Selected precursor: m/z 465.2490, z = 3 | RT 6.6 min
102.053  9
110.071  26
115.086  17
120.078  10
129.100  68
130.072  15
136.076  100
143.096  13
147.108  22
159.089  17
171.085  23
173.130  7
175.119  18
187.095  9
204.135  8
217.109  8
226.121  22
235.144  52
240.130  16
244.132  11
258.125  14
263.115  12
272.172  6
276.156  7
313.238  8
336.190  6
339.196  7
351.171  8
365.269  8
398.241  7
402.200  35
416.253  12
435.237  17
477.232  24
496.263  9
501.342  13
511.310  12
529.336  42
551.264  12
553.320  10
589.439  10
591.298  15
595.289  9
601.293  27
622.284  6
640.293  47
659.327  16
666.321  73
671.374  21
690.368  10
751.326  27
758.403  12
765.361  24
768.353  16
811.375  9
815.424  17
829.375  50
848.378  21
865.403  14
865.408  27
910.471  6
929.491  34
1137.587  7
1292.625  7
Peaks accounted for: 136.08 [immonium Y]; 640.29 [y5]; 529.34 [b5]; 751.33 [y6-NH3]; 477.23 [y4]; 848.38 [y7-NH3]; 768.35 [y6]; 865.40 [y7]; 501.34 [a5]; 416.25 [b4]; 398.24 [b4-H2O]; 276.16 [y2]; 622.28 [y5-H2O]
Best match: KVTSLPQYSNEK, probability 99%
Mods: none; Elemental formula: C61H100N16O21; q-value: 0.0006; Measured neutral mass: 1392.725 Da; Termini: one end was not made by the enzyme; Residues the ladder does not order: K1-S4, S9-N10, E11-K12

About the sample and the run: For digestion, trypsin was used.